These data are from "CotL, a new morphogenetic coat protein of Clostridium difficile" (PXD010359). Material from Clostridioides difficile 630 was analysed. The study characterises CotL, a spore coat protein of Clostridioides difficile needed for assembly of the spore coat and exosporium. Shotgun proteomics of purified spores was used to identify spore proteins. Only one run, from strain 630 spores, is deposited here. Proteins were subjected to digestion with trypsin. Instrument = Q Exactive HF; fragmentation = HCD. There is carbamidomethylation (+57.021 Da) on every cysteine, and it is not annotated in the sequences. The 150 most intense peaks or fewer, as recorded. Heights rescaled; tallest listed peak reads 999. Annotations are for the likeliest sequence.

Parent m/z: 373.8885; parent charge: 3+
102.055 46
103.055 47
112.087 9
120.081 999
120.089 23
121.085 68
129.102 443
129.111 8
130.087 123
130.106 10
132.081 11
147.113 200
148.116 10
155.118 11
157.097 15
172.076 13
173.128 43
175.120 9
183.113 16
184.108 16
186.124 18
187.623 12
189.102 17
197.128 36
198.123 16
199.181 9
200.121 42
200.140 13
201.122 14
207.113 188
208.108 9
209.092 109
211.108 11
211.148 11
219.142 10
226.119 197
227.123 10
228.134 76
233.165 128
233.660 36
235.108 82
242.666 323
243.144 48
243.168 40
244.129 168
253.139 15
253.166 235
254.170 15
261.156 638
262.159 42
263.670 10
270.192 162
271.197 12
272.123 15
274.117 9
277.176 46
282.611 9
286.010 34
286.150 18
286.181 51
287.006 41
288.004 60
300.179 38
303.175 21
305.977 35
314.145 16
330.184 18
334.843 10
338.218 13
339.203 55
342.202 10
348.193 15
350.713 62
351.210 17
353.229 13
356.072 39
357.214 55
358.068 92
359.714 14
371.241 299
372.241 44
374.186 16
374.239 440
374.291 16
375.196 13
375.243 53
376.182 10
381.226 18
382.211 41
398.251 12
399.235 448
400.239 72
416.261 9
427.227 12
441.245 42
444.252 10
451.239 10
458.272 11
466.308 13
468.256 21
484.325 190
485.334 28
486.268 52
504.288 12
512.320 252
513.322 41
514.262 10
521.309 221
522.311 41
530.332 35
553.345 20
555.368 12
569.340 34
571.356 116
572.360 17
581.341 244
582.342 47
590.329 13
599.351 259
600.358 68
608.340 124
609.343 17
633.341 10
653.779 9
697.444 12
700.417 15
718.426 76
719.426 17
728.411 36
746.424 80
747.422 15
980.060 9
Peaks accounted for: y1 +K 147.113 | y2 +N 261.156 | y3++ +L 187.623 | y4 +F 521.309 | y5 +S 608.340 | b2 +LR 270.192 | b3 +E 399.235 | b3++ 200.121 | b4 +L 512.320 | b5 +S 599.351 | b5++ 300.179 | b6 +F 746.424 | y1-H2O 129.102 | y1-NH3 130.087 | y2-H2O 243.144 | y2-NH3 244.129 | y3-NH3 357.214 | y5-H2O 590.329 | b2-NH3 253.166 | b3-H2O 381.226 | b3-NH3 382.211 | b5-H2O 581.341 | b6-H2O 728.411 | a3 371.241 | a4 484.325 | a5 571.356 | a6 718.426 | int LS-CO 173.128 | int LS-H2O 183.113 | int LN-CO 200.140 | int LS 201.122 | int SF-CO 207.113 | int LN 228.134 | int SF 235.108 | int RE 286.150 | int LSF-H2O 330.184 | int LSF 348.193 | int RELS 486.268 | E immonium 102.055 | R-NH3 immonium 112.087 | F immonium 120.081 | F immonium M+1 121.085 | y1-H2O M+1 130.106 | y1 M+1 148.116 | b2-NH3 M+1 254.170 | y2 M+1 262.159 | b2 M+1 271.197 | a3 M+1 372.241 | b3 M+1 400.239 | b4 M+1 513.322 | y4 M+1 522.311 | a5 M+1 572.360 | b5-H2O M+1 582.342 | b5 M+1 600.358 | y5 M+1 609.343 | a6 M+1 719.426 | b6 M+1 747.422
Possible peptides:
1) LRELSFLNK [0.99]
Modified residues: none | Molecular formula: C51H86N14O14 | From protein: DNA gyrase subunit B (gyrB, Q18C89) | Position in protein: 189-197